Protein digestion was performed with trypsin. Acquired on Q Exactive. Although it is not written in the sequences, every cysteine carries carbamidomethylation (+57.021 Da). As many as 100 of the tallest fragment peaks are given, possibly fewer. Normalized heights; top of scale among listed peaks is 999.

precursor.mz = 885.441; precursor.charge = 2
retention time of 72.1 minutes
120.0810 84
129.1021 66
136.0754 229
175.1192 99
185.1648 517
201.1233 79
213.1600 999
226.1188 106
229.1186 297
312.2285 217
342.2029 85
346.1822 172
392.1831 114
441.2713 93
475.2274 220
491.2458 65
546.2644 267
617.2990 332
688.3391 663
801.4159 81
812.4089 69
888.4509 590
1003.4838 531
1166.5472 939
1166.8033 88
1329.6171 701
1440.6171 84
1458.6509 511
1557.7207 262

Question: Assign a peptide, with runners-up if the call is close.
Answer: {"VLVEYYDSLAAAENGR": "99%"}

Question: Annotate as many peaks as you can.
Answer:
- 136.0754: imm(Y)
- 175.1192: y1
- 185.1648: a2
- 201.1233: SL internal
- 213.1600: b2
- 229.1186: VE internal
- 312.2285: b3
- 342.2029: LVE internal
- 346.1822: y3
- 392.1831: VEY internal
- 441.2713: b4
- 475.2274: y4
- 546.2644: y5
- 617.2990: y6
- 688.3391: y7
- 801.4159: y8
- 888.4509: y9
- 1003.4838: y10
- 1166.5472: y11
- 1329.6171: y12
- 1458.6509: y13
- 1557.7207: y14